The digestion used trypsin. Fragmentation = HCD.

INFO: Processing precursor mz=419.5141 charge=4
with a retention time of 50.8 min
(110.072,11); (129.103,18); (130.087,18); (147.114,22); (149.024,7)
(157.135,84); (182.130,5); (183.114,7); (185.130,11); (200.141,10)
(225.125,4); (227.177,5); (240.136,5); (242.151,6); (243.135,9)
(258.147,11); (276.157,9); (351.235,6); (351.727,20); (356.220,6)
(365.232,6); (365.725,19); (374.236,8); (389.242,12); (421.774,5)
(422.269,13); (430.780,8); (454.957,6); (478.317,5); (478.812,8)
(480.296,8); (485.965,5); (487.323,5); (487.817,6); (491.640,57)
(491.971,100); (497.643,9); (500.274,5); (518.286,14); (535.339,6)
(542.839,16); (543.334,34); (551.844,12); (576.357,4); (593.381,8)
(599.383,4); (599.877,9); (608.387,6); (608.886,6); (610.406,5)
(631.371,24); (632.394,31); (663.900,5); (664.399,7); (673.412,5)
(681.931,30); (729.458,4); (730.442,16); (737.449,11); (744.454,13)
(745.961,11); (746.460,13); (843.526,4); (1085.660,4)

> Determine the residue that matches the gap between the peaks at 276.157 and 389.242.
The peaks are 113.085 apart, matching leucine or isoleucine (L/I) with residue mass 113.084.

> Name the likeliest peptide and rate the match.
AIQVLRIHLLELEK
Reliability: 99%

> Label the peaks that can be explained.
157.14: a2
632.39: y10(2+)
681.93: y11(2+)
631.37: y5
147.11: y1
129.10: y1-18
130.09: y1-17
518.29: y4
746.46: y12(2+) 13C
744.45: y6
389.24: y3
745.96: y12(2+)
185.13: b2
110.07: immonium H
737.45: y12-17(2+)
258.15: y2-18
276.16: y2
497.64: y12(3+)
356.22: int LLE
454.96: y11(3+)
535.34: y13(3+)
500.27: y4-18

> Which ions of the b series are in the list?
b2.

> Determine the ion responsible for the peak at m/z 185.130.
The peak at m/z 185.130 belongs to b2, i.e. the first 2 residues (AI), charge 1+.

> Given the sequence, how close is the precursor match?
The calculated m/z comes out at 419.5121, for an error of +4.8 ppm.

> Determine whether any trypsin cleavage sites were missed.
Uncut after R6; total 1.